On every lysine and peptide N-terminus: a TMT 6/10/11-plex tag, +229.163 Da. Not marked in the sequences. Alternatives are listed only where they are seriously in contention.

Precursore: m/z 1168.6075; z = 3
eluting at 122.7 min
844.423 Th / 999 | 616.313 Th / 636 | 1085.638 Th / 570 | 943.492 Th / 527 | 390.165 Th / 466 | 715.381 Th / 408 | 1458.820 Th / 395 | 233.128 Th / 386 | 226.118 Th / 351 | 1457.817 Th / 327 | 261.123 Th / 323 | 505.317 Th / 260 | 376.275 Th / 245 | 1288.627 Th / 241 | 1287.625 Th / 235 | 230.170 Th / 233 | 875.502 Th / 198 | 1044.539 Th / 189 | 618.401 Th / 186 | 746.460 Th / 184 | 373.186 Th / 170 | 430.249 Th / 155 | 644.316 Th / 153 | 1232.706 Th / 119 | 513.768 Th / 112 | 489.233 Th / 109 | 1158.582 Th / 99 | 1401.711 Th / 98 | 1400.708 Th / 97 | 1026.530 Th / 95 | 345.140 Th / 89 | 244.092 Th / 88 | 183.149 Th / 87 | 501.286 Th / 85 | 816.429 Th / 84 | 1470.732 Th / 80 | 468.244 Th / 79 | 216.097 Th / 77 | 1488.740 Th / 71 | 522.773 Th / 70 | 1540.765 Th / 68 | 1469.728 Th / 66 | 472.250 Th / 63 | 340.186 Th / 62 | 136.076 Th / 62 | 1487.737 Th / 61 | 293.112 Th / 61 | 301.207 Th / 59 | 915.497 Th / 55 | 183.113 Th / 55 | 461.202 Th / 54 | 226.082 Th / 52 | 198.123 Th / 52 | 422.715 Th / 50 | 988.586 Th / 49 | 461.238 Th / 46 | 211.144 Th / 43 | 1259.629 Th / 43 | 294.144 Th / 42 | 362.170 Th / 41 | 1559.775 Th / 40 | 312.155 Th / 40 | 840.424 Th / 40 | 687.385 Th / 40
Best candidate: AEADVEVTNEISAPYEVPQFPIEQIEK 99%
Modified residues: only the fixed ones | Formula: C152[13C]8H249N33[15N]2O52 | Explained intensity: 93% | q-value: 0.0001 | Precursor neutral mass: 3502.801 Da | Order not shown by the fragments: A13-V17, P18-Q19
Peak labels: 844.423 = b6; 616.313 = b4; 1085.638 = y7; 943.492 = b7; 390.165 = PYE internal; 715.381 = b5; 1458.820 = y10+i; 233.128 = PY-28 internal; 226.118 = PQ internal; 1457.817 = y10; 261.123 = PY internal; 505.317 = y2; 376.275 = y1; 1288.627 = b10+i; 1287.625 = b10; 230.170 = cleaved tag; 875.502 = y5; 1044.539 = b8; 618.401 = y3; 746.460 = y4; 373.186 = PQF internal; 430.249 = b2; 1232.706 = y8; 489.233 = PYEV internal; 1158.582 = b9; 1401.711 = b11+i; 1400.708 = b11; 1026.530 = b8-18; 345.140 = TNE internal; 244.092 = NE internal; 183.149 = PI-28 internal; 501.286 = b3; 816.429 = a6; 1470.732 = b12-18+i; 468.244 = PIEQ internal; 216.097 = TN internal; 1488.740 = b12+i; 1540.765 = b13-18; 1469.728 = b12-18; 340.186 = PIE internal; 136.076 = immonium Y; 1487.737 = b12; 293.112 = YE internal; 301.207 = b1; 915.497 = a7; 461.202 = APYE internal; 226.082 = NE-18 internal; 198.123 = PQ-28 internal; 988.586 = y6; 211.144 = PI internal; 1259.629 = a10; 687.385 = a5

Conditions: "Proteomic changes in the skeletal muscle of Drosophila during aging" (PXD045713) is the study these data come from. The biological source of the sample is Drosophila melanogaster. The digestion used trypsin. Instrument used: Orbitrap Fusion. Fragmentation used: HCD.